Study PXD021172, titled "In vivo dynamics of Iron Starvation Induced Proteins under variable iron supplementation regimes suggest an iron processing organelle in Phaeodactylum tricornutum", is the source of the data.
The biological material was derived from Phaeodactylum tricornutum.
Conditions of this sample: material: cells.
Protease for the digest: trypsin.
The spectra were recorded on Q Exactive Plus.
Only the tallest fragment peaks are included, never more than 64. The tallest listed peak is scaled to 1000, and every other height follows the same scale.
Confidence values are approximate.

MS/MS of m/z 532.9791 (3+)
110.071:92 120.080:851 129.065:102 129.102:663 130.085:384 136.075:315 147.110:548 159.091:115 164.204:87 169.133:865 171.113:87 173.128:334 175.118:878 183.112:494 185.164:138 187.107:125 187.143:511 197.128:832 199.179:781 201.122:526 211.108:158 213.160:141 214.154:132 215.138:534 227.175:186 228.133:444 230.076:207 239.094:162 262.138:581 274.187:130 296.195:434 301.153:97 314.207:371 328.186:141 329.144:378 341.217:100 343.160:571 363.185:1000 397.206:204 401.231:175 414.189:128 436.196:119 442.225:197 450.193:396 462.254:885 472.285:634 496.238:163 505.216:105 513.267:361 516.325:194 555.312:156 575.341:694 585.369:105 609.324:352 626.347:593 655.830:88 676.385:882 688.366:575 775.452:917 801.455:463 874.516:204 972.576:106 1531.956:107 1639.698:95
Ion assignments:
ion	m/z
y3	363.19
y7	775.45
y4	462.25
y6	676.39
y5	575.34
y1-H2O	129.10
b6	626.35
y2	262.14
b3	343.16
y1	147.11
b2	228.13
int(PVV)	296.20
y1-NH3	130.09
int(NDV)	329.14
int(VTL)	314.21
b6-NH3	609.32
y8	874.52
b4	442.23
b2-NH3	211.11
b5	555.31
int(DVL)	328.19
Candidate peptides:
1) LNDVLAPVVTLVTDK (99%)
Theoretical neutral mass: 1595.9134 Da; Precursor mass error: +1.3 ppm; Matched intensity: 45%; Bond coverage: 13 of 14; From protein: Uncharacterized protein (PHATRDRAFT_44643, B7FUS7); Location: 160-174; Protein's organism: Phaeodactylum tricornutum; Order taken from the database: L1-N2